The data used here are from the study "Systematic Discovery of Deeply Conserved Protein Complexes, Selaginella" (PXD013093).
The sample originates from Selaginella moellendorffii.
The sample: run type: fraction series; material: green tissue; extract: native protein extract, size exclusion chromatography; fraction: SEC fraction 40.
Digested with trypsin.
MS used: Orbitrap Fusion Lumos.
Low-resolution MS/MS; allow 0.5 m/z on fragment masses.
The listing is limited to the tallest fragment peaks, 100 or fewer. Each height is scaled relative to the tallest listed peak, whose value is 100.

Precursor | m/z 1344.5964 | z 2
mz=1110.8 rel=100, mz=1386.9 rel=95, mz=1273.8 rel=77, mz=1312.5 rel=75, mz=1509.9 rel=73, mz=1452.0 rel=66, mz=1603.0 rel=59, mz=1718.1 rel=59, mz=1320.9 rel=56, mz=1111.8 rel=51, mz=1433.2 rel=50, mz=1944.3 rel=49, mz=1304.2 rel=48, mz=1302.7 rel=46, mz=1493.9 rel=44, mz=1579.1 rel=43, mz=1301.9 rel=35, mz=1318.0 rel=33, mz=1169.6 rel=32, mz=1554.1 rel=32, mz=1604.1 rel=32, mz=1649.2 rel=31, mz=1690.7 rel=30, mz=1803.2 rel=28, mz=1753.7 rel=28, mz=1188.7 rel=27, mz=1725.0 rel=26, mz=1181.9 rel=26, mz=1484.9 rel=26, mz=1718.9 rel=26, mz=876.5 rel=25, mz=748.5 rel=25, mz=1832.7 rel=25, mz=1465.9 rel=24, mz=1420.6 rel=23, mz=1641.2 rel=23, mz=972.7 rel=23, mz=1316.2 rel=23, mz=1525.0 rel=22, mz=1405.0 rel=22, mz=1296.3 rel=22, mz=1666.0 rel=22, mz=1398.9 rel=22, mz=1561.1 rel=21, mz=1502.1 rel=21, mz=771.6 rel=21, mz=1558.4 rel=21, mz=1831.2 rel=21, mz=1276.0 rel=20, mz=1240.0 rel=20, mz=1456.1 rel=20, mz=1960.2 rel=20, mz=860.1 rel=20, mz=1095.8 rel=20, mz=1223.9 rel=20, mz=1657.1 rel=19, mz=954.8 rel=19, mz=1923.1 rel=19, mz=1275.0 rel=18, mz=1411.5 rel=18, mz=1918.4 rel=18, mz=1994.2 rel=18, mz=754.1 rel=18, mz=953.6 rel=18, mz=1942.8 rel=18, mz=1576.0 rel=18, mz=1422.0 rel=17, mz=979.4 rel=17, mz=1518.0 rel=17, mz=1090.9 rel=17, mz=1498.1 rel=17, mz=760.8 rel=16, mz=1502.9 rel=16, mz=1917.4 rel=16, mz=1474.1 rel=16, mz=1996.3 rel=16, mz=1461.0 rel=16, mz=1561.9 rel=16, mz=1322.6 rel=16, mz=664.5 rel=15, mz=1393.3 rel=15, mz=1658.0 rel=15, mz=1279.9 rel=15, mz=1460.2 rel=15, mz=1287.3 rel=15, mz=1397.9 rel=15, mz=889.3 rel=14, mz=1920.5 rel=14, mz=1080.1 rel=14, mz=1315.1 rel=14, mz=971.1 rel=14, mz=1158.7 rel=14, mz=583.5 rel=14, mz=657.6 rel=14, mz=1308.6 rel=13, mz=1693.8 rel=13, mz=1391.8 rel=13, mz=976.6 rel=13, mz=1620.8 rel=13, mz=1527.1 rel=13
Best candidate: GWGGEIEELDTDLYSFQAWDGSGR
Estimated confidence: very strong
Mods: none
Calculated monoisotopic mass: 2687.1776 Da
Error: +0.2 ppm
Matched intensity: 33%
Cleavages seen: 11 of 23
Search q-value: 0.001
Precursor neutral mass: 2687.178 Da
Residues the ladder does not order: G1-E7, A18-R24
Peaks accounted for:
ion	m/z
y7	748.5
y8	876.5
b9-18	953.6
y10	1110.8
y10 M+1	1111.8
y11	1273.8
y11 M+1	1275.0
b12	1302.7
y12	1386.9
b13-18	1397.9
y13-17	1484.9
y13	1502.1
y13 M+1	1502.9
b14-18	1561.1
b14-18 M+1	1561.9
b14	1579.1
y14	1603.0
y14 M+1	1604.1
b15	1666.0
y15	1718.1
y15 M+1	1718.9
y16	1831.2
b17-18	1923.1
y17	1960.2
b18-18	1994.2